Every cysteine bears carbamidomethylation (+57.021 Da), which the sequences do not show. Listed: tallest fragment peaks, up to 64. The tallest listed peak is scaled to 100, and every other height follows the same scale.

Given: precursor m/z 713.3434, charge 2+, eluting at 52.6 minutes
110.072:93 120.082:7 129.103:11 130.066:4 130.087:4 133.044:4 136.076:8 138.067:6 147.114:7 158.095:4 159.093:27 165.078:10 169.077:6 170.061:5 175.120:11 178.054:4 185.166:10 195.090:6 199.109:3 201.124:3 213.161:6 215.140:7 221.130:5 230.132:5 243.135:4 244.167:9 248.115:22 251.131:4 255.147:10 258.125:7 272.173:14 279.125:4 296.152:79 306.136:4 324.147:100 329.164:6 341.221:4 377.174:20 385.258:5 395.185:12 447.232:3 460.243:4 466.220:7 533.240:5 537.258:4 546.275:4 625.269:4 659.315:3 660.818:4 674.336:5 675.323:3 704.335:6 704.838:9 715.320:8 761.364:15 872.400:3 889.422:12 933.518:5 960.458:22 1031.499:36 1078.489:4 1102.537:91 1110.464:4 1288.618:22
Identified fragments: {"y1 +R": 175.120, "y2 +P": 272.173, "y3 +L": 385.258, "y5 +Q(deam)C": 674.336, "y6 +S": 761.364, "y7 +Q": 889.422, "y8 +A": 960.458, "y9 +A": 1031.499, "y10 +A": 1102.537, "y11 +W": 1288.618, "b2 +HW": 324.147, "b3 +A": 395.185, "b4 +A": 466.220, "b5 +A": 537.258, "y1-NH3": 158.095, "y2-NH3": 255.147, "y7-NH3": 872.400, "b2-H2O": 306.136, "b3-H2O": 377.174, "a2": 296.152, "p-H2O++": 704.335, "int(WA-CO)": 230.132, "int(WA)": 258.125, "int(WAA)": 329.164, "immonium H": 110.072, "immonium C(cam)": 133.044, "immonium W": 159.093, "p-H2O++ 13C": 704.838}
Putative IDs:
#1 HWAAAQSQ(deam)CLPR	99%
Protein match: GDH/6PGL endoplasmic bifunctional protein (H6PD, O95479); Residues: 385-396; Taxon: Homo sapiens; Measured neutral mass: 1424.672 Da

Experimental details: Derived from Homo sapiens. Sample details: method: Q Exactive, LC-MS/MS. Protease for the digest: trypsin. Fragmentation | HCD.